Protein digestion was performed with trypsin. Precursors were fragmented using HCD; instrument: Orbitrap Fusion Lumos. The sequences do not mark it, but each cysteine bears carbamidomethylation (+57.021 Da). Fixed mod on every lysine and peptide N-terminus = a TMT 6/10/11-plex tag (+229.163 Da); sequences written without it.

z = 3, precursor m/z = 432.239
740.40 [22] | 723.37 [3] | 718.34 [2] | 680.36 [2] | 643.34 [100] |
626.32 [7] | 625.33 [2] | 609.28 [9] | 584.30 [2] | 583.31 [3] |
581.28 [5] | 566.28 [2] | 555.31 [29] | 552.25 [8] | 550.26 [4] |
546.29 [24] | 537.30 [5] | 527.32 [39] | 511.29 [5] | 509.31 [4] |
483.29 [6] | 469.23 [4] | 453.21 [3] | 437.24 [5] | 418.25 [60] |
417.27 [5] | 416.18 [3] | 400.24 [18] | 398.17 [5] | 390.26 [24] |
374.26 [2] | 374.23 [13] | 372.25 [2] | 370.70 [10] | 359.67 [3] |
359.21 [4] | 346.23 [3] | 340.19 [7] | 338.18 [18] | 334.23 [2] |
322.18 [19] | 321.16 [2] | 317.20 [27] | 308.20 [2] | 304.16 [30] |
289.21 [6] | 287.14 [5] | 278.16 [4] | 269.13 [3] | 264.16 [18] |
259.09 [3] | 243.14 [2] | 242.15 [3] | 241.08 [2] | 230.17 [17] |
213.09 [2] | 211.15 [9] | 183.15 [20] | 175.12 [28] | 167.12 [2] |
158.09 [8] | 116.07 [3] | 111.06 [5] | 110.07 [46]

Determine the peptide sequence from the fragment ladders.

The precursor m/z of 432.239 at charge 3+ translates to a neutral mass of 1293.695 Da.

Beginning at water plus a proton (19.018), read the y ions from the C-terminus:
y1 175.12: +156.10 = R
y2 304.16: +129.04 = E
y4 546.29: +242.13 = a gap that fits E + L/I (order open)
y5 643.34: +97.05 = P
y6 740.40: +97.06 = P
The last y ion falls 554.30 short of MH+, which corresponds to a gap of unknown composition

Start at 1.007 (a proton) and follow the b series from the N-terminus:
b1 317.20: +316.19 = S with the terminal +229.16
b2 418.25: +101.05 = T
b3 555.31: +137.06 = H

Combined: STHPP[242.13 Da]ER. These steps give only the mass of each gap.

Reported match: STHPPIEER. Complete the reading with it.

IE accounts for the 242.13 gap (calc. 242.127).
The whole peptide comes to 1293.688 Da, against 1293.695 measured.

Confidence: confident
Fragment assignments: immonium H at 110.07, y1-NH3 at 158.09, y1 at 175.12, int(PI-CO) at 183.15, int(PI) at 211.15, cleaved tag at 230.17, int(EE-H2O) at 241.08, int(IE) at 243.14, int(EE) at 259.09, b3(2+) at 278.16, y2-NH3 at 287.14, a1 at 289.21, y2 at 304.16, int(PPI) at 308.20, b1 at 317.20, y5(2+) at 322.18, int(PIE) at 340.19, y6(2+) at 370.70, a2 at 390.26, b2-H2O at 400.24, y3-NH3 at 416.18, b2 at 418.25, int(PPIE) at 437.24, int(PIEE) at 469.23, a3 at 527.32, b3-H2O at 537.30, y4 at 546.29, b3 at 555.31, int(PPIEE) at 566.28, y5-H2O at 625.33, y5-NH3 at 626.32, y5 at 643.34, y6-NH3 at 723.37, y6 at 740.40